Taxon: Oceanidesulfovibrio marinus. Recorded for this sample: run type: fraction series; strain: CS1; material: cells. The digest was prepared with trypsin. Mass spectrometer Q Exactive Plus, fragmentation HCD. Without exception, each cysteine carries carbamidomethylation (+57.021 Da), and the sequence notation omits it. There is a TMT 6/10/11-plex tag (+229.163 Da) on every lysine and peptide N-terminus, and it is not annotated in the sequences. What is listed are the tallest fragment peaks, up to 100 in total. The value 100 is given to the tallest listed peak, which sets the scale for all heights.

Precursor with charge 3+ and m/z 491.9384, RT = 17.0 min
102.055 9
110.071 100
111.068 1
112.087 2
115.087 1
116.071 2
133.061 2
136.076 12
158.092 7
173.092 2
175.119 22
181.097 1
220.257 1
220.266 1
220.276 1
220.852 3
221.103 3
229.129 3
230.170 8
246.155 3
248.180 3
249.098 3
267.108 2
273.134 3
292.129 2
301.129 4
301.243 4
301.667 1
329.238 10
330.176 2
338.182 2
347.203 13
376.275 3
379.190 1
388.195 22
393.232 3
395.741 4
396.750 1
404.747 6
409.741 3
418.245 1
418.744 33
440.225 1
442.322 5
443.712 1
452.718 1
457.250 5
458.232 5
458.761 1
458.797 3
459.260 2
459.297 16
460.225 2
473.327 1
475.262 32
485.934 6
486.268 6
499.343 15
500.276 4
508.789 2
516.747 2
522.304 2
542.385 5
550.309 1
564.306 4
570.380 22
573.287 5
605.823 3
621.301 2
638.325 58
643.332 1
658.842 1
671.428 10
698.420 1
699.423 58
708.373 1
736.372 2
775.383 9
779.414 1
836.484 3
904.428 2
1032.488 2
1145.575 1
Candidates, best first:
1. VLGAEHYQTAR, high
Monoisotopic mass: 1472.7939 Da
Precursor error: -0.3 ppm
Matched intensity: 87%
Bonds covered: 10 of 10
From protein: ATP synthase subunit beta (atpD, A0A6P1ZNR4)
Location: 356-366
Species: Oceanidesulfovibrio marinus
Observed mass: 1472.793 Da
Stretches of unproven order: none
Ions assigned: 175.119: y1, 246.155: y2, 347.203: y3, 475.262: y4, 638.325: y5, 775.383: y6, 388.195: y6^2+, 904.428: y7, 452.718: y7^2+, 1032.488: y9, 516.747: y9^2+, 1145.575: y10, 573.287: y10^2+, 329.238: b1, 442.322: b2, 499.343: b3, 570.380: b4, 699.423: b5, 836.484: b6, 418.744: b6^2+, 500.276: b7^2+, 564.306: b8^2+, 158.092: y1-NH3, 229.129: y2-NH3, 330.176: y3-NH3, 457.250: y4-H2O, 458.232: y4-NH3, 621.301: y5-NH3, 379.190: y6-H2O^2+, 443.712: y7-H2O^2+, 409.741: b6-H2O^2+, 605.823: b9-H2O^2+, 301.243: a1, 542.385: a4, 671.428: a5, 485.934: precursor-H2O^3+, 173.092: internal TA, 249.098: internal EH-H2O, 267.108: internal EH, 273.134: internal HY-CO, 292.129: internal YQ, 301.129: internal HY, 102.055: imm E, 110.071: imm H, 112.087: imm R-NH3, 136.076: imm Y, 230.170: tag ion, 486.268: precursor-H2O^3+ 13C